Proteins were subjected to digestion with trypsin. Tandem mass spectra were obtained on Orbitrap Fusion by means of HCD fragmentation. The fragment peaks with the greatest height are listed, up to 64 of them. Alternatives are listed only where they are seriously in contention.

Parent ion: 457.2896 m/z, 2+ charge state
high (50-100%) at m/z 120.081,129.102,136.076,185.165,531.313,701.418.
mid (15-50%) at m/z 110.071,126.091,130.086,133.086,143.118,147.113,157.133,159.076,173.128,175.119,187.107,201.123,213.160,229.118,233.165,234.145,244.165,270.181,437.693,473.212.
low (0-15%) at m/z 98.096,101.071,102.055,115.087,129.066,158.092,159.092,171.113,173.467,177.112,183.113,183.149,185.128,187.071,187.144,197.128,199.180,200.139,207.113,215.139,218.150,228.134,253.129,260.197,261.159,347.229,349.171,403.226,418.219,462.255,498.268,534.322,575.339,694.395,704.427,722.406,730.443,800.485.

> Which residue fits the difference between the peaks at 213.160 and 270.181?
The gap equals 57.021 and corresponds to glycine (G), which has a residue mass of 57.021.

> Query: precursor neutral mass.
With 1.00728 as the proton mass, (m/z − 1.00728) × 2 = 912.565 Da.

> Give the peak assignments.
185.165 (a2); 129.102 (y1-H2O); 531.313 (y5); 701.418 (y7); 147.113 (y1); 130.086 (y1-NH3); 213.160 (b2); 270.181 (b3); 260.197 (y2); 800.485 (y8); 347.229 (y3)

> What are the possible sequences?
LVGIPSSIK - 99%

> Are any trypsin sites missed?
No missed cleavages.